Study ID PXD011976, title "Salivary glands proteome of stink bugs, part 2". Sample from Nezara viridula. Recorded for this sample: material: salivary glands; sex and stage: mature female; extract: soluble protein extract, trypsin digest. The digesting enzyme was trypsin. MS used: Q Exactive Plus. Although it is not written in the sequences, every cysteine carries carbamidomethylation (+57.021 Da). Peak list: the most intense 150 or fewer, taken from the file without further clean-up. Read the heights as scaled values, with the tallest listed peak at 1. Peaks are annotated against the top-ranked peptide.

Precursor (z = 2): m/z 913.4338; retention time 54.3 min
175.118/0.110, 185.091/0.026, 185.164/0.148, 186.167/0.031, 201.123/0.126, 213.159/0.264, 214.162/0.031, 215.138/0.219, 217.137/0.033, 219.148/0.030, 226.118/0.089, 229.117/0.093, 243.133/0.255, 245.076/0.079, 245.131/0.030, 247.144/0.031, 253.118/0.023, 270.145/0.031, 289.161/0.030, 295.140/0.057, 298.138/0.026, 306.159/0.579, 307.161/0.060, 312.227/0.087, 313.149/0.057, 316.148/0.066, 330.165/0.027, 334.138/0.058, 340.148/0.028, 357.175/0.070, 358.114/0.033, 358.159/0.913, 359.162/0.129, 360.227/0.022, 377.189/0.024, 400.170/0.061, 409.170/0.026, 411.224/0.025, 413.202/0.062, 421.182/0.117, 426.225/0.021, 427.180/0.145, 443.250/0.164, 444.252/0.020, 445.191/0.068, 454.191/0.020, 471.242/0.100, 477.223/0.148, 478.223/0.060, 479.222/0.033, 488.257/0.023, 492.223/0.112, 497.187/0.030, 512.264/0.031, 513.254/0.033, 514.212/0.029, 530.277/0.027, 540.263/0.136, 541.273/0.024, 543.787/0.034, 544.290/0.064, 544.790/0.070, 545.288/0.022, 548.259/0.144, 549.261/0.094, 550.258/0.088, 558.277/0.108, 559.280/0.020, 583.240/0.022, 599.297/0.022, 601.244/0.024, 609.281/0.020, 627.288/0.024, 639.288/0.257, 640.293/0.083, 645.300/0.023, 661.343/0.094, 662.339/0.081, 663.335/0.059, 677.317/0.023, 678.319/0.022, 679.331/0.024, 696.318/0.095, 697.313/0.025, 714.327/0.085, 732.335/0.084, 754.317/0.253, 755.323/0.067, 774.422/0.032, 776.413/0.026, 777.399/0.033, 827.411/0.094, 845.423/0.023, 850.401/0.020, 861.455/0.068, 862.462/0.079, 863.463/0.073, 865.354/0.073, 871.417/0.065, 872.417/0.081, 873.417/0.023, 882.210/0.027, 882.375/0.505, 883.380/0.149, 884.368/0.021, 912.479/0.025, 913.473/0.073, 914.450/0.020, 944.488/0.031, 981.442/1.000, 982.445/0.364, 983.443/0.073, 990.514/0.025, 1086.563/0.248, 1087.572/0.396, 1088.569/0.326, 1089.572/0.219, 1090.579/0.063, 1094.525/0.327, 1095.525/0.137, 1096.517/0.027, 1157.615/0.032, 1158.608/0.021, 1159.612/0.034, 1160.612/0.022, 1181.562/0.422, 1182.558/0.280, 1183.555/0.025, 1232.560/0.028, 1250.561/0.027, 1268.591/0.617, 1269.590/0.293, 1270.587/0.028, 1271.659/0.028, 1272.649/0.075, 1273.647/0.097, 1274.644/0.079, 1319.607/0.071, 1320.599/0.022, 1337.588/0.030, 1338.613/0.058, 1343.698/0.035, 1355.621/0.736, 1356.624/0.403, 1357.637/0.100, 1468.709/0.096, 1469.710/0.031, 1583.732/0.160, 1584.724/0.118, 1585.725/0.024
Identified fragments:
- 175.118: y1
- 306.159: y2
- 421.182: y3
- 492.223: y4
- 639.288: y5
- 754.317: y6
- 882.375: y7
- 981.442: y8
- 1094.525: y9
- 1181.562: y10
- 1268.591: y11
- 1355.621: y12
- 1468.709: y13
- 1583.732: y14
- 243.133: b2
- 358.159: b3
- 471.242: b4
- 558.277: b5
- 645.300: b6
- 732.335: b7
- 845.423: b8
- 944.488: b9
- 865.354: y7-NH3
- 340.148: b3-H2O
- 540.263: b5-H2O
- 714.327: b7-H2O
- 827.411: b8-H2O
- 215.138: a2
- 330.165: a3
- 443.250: a4
- 530.277: a5
- 185.164: internal IV-CO
- 201.123: internal LS
- 213.159: internal IV
- 229.117: internal DL
- 245.076: internal ED
- 298.138: internal DLS-H2O
- 316.148: internal DLS
- 334.138: internal DFA
- 445.191: internal EDLS
- 186.167: internal IV-CO isotope
- 214.162: internal IV isotope
- 307.161: y2 isotope
- 359.162: b3 isotope
- 444.252: a4 isotope
- 559.280: b5 isotope
- 640.293: y5 isotope
- 755.323: y6 isotope
- 883.380: y7 isotope
- 982.445: y8 isotope
- 983.443: y8 2nd isotope
- 1095.525: y9 isotope
- 1182.558: y10 isotope
- 1183.555: y10 2nd isotope
- 1269.590: y11 isotope
- 1270.587: y11 2nd isotope
- 1356.624: y12 isotope
- 1357.637: y12 2nd isotope
- 1469.710: y13 isotope
- 1584.724: y14 isotope
- 1585.725: y14 2nd isotope
Candidate peptides:
  LEDLSSSIVQDFADMR (near certain)
Modifications: none; Elemental formula: C77H124N20O29S; Monoisotopic mass: 1824.8564 Da; Matched intensity: 68%; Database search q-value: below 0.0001; Protein: GOLD domain-containing protein (NEZAVI_LOCUS4080, A0A9P0EE29); Taxon: Nezara viridula